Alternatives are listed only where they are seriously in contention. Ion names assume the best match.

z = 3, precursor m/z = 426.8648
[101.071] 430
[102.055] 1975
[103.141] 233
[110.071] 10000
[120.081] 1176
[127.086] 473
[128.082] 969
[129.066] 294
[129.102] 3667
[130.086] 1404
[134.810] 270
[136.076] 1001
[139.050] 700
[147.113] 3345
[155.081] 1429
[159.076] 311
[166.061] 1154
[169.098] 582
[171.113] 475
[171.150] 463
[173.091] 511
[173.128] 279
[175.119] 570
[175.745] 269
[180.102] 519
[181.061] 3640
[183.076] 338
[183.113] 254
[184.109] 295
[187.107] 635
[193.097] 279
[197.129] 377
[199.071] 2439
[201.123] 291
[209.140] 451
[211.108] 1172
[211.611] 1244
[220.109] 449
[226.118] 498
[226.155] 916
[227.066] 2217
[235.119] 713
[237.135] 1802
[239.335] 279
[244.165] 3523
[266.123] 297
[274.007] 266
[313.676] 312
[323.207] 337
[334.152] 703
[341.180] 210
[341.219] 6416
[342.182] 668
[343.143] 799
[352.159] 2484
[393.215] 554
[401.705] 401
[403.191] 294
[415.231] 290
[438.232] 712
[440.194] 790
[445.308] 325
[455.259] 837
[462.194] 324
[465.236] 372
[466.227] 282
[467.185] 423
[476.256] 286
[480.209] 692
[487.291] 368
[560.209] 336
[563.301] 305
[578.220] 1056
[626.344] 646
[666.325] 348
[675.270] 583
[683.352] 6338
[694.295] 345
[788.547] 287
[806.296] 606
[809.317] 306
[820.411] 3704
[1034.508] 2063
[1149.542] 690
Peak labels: 102.055 (a1); 110.071 (immonium H); 129.102 (y1-18); 130.086 (y1-17); 147.113 (y1); 171.113 (y3^2+); 209.140 (int(VH-28)); 226.155 (y2-18); 227.066 (b2-18); 235.119 (int(HP)); 237.135 (int(VH)); 244.165 (y2); 323.207 (y3-18); 341.219 (y3); 342.182 (y6^2+); 343.143 (int(PMN)); 352.159 (int(DVH)); 438.232 (y4-17); 440.194 (int(PMNP)); 455.259 (y4); 467.185 (int(DDVH)); 578.220 (b5-18); 666.325 (y6-17); 675.270 (b6-18); 683.352 (y6); 820.411 (y7); 1034.508 (y9); 1149.542 (y10)
Best candidate: EDDVHPMNPPK (prob. 0.99)
Chemical formula: C54H83N15O19S; Calculated mass: 1277.5710 Da; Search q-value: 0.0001; Residues whose order the peaks leave open: D3-V4, P6-M7

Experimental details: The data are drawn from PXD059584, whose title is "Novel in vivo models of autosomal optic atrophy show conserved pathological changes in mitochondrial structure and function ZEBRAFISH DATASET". Species sampled: Danio rerio. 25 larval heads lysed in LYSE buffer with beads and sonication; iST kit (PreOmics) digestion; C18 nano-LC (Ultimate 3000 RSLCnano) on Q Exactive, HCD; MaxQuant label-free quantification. Recorded for this sample: material: larval heads. Cleavage enzyme: trypsin. Acquisition instrument: Q Exactive. Processing: isotope clusters collapsed and converted to charge 1; other peaks left as measured.